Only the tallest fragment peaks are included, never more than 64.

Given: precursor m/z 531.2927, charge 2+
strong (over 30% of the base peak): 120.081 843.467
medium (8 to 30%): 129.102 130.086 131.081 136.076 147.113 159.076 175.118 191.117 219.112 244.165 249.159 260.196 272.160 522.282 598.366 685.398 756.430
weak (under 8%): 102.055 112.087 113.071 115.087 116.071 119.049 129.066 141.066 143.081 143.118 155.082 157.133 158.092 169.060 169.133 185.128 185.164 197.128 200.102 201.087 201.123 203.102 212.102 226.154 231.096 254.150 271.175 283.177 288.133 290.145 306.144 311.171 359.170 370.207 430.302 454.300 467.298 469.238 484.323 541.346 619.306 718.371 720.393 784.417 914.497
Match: FASASGGPVIR (prob. 99%)
PTMs: none
Chemical formula: C47H76N14O14
Bond coverage: 8 of 10
Precursor neutral mass: 1060.571 Da
Residues whose order the peaks leave open: P8-I10
Matched peaks: 112.087 (imm(R-17)) | 120.081 (imm(F)) | 131.081 (internal AS-28) | 141.066 (internal AS-18) | 155.082 (internal GP) | 158.092 (y1-17) | 159.076 (internal AS) | 169.133 (internal PV-28) | 175.118 (y1) | 191.117 (a2) | 197.128 (internal PV) | 212.102 (internal GGP) | 219.112 (b2) | 254.150 (internal GPV) | 271.175 (y5^2) | 288.133 (b3-18) | 306.144 (b3) | 311.171 (internal GGPV) | 359.170 (b4-18) | 370.207 (y8-17^2) | 467.298 (y4-17) | 484.323 (y4) | 522.282 (p-18^2) | 541.346 (y5) | 598.366 (y6) | 685.398 (y7) | 756.430 (y8) | 843.467 (y9) | 914.497 (y10)

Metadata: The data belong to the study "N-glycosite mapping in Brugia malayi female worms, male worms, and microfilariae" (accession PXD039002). Organism: Brugia malayi. Experimental condition: material: whole worms; time: adult male; treatment: PNGase F deglycosylation in 18O water; extract: total tryptic peptides (no enrichment). Proteolytic enzyme: trypsin. Run on Q Exactive.